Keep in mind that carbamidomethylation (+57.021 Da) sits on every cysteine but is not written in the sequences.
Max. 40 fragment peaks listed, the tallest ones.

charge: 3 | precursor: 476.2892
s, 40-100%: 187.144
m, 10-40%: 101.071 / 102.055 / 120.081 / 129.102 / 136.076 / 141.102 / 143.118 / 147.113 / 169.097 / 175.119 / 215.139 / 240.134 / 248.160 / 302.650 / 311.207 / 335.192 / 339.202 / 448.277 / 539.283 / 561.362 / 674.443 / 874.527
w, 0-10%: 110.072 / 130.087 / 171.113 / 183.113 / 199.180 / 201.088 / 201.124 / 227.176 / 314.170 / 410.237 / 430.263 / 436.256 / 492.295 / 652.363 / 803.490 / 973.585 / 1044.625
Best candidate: TLPAAVAELLLSTK
Match confidence: 99%
Alternative assignments: none found
Elemental formula: C65H115N15O20; Calculated mass: 1425.8443 Da; Share of listed intensity explained: 85%; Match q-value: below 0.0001; Measured neutral mass: 1425.846 Da
Assignments: 147.113: y1, 248.160: y2, 335.192: y3, 448.277: y4, 561.362: y5, 674.443: y6, 803.490: y7, 874.527: y8, 973.585: y9, 1044.625: y10, 215.139: b2, 129.102: y1-H2O, 130.087: y1-NH3, 430.263: y4-H2O, 436.256: b5-H2O, 187.144: a2, 141.102: int PA-CO, 143.118: int AV-CO, 169.097: int PA, 171.113: int AV, 183.113: int LS-H2O, 199.180: int LL-CO, 201.088: int AE, 201.124: int LS, 227.176: int LL, 240.134: int PAA, 314.170: int AEL, 339.202: int PAAV, 410.237: int PAAVA, 539.283: int PAAVAE, 102.055: imm E

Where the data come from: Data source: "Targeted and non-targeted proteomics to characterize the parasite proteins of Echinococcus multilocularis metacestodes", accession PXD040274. Sample species: Echinococcus multilocularis. Sample conditions: material: metacestode vesicle tissue; method: nanoLC C18, Q Exactive, data-dependent label-free. The proteins had been digested by trypsin. Ion dissociation was performed by HCD.